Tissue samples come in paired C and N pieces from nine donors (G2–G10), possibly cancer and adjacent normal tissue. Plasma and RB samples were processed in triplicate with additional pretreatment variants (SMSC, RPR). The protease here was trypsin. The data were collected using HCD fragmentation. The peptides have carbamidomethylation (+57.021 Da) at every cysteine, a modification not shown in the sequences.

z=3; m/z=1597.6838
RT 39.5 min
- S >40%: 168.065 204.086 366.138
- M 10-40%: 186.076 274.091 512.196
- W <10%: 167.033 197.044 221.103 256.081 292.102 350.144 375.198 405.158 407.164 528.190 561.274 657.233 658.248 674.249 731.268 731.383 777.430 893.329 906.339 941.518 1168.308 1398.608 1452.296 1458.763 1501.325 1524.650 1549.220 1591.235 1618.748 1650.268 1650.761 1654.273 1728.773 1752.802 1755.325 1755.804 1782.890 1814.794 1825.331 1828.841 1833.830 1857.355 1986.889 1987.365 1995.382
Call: unassigned
Precursor neutral mass: 4790.030 Da